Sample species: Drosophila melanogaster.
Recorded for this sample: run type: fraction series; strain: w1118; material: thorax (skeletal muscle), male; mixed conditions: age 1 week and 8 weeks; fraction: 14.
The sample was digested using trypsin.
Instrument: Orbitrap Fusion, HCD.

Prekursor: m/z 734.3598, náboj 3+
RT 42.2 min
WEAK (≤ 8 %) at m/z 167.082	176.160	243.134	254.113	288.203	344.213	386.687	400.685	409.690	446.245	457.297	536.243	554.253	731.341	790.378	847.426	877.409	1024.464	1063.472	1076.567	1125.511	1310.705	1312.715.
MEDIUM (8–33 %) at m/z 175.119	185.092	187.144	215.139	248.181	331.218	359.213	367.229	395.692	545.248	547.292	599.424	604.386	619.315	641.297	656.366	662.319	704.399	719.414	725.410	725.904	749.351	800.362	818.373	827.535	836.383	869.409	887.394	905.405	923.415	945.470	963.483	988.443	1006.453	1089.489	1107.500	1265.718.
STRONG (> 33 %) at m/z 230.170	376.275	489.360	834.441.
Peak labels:
- 376.275: y1
- 489.360: y2
- 604.386: y3
- 719.414: y4
- 834.441: y5
- 963.483: y6
- 1076.567: y7
- 359.213: b1
- 446.245: b2
- 547.292: b3
- 662.319: b4
- 749.351: b5
- 836.383: b6
- 923.415: b7
- 1024.464: b8
- 1125.511: b9
- 945.470: y6-H2O
- 869.409: y14-H2O²⁺
- 731.341: b5-H2O
- 818.373: b6-H2O
- 905.405: b7-H2O
- 1006.453: b8-H2O
- 1107.500: b9-H2O
- 331.218: a1
- 187.144: int. TL-CO
- 215.139: int. TL
- 243.134: int. LE
- 230.170: intact tag
Call: (tmt)-ESTDSSSTTLEDDDIK(tmt) (confidence 99%)
Elemental formula: C84[13C]8H151N19[15N]2O40
Calculated monoisotopic mass: 2200.0636 Da
Error: -2.7 ppm
Cleavages seen: 15 of 15
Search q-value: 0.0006
Order taken from the database: none